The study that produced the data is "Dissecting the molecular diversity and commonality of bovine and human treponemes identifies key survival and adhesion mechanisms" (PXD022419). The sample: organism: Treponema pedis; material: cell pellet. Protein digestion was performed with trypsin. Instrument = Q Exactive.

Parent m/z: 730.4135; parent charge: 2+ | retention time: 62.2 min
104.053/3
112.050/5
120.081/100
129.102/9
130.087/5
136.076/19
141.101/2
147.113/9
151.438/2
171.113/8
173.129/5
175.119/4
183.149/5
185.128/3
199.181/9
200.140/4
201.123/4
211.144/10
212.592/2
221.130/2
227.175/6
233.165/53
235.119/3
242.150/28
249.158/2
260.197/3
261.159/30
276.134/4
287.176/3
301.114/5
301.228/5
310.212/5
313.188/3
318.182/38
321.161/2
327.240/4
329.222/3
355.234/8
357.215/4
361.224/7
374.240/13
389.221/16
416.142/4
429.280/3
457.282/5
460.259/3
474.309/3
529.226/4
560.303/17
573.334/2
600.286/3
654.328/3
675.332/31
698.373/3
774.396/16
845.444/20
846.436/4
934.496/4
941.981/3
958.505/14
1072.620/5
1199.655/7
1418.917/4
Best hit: FLGALLAVN[Deamidated]GENLK, probability 99%
Modified residues: deamidation on N9; Chemical formula: C67H110N16O20; Theoretical neutral mass: 1458.8082 Da; Explained intensity: 73%; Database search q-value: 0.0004; From protein: AMP-binding protein (TPE_0470, S6A2U2); Protein positions: 542-555; Order not fixed by the main ion series: F1-L2, G10-E11
Identified fragments:
120.081,imm(F)
129.102,y1-H2O+
130.087,y1-NH3+
147.113,y1+
171.113,internal LG
185.128,internal AL
199.181,internal LL-CO
227.175,internal LL
233.165,a2+
242.150,internal LGA
260.197,y2+
261.159,b2+
301.114,internal GEN
318.182,b3+
355.234,internal LGAL
357.215,y3-NH3+
361.224,a4+
374.240,y3+
389.221,b4+
416.142,internal N[Deamidated]GEN
560.303,y5+
675.332,y6+
774.396,y7+
845.444,y8+
1199.655,y12+